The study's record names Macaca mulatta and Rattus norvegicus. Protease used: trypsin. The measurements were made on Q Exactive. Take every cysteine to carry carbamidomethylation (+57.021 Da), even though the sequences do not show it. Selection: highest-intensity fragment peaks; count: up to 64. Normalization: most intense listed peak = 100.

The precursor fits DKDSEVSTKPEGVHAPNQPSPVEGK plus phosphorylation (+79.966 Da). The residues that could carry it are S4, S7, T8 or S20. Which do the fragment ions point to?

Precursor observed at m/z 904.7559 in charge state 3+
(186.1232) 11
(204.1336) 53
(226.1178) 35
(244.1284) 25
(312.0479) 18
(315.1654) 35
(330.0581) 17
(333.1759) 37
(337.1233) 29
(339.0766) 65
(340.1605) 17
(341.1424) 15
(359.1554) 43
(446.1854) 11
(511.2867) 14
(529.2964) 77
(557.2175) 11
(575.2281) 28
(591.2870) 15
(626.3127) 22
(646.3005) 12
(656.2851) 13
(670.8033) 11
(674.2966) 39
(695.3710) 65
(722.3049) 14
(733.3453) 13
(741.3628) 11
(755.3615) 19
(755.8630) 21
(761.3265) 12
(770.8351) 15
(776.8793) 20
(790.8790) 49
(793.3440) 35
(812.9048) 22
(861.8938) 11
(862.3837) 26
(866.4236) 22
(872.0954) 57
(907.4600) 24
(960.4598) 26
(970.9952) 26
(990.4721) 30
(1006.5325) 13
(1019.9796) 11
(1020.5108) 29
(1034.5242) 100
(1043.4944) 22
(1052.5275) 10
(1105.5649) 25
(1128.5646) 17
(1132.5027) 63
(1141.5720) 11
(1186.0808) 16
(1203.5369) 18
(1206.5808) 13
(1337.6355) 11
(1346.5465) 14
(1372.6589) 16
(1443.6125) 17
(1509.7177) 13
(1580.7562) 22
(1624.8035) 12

Putting the modification on S20 matches b15^2 at 790.8790, y7 at 793.3440 and b9 at 990.4721; putting it on T8 does not. The observation of b15^2 at 790.8790, y7 at 793.3440 and b9 at 990.4721 is consistent with S20 and inconsistent with S7. When tested against b6 at 674.2966, b15^2 at 790.8790 and y7 at 793.3440, the placement at S20 holds and the placement at S4 does not. S20 is the site: DKDSEVSTKPEGVHAPNQPS(+79.97)PVEGK.

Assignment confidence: almost certain
Peak assignments: {"y10-98": 1034.5242, "y5": 529.2964, "y7-98": 695.3710, "y10": 1132.5027, "prec-98^3": 872.0954, "y2": 204.1336, "b15^2": 790.8790, "b3": 359.1554, "b6": 674.2966, "y3": 333.1759, "y7": 793.3440, "b2-18": 226.1178, "y3-18": 315.1654, "b9": 990.4721, "b5": 575.2281, "b8": 862.3837, "b18^2": 960.4598, "y19-98^2": 970.9952, "b2": 244.1284, "y11-98": 1105.5649, "b15": 1580.7562, "b20-98^2": 1043.4944, "y16-98^2": 812.9048, "b14^2 M+1": 755.8630, "b14^2": 755.3615, "y11": 1203.5369, "y22-98^2": 1128.5646, "internal-PNQ": 340.1605, "y23-98^2": 1186.0808, "b13": 1372.6589, "internal-PEGVHA": 591.2870, "b3-18": 341.1424, "y5-18": 511.2867, "b14": 1509.7177, "b6-18": 656.2851, "b7": 761.3265, "y16-98": 1624.8035, "a6": 646.3005, "y16^2": 861.8938, "b5-18": 557.2175, "b4": 446.1854, "y12^2": 670.8033, "y19^2": 1019.9796, "y2-18": 186.1232}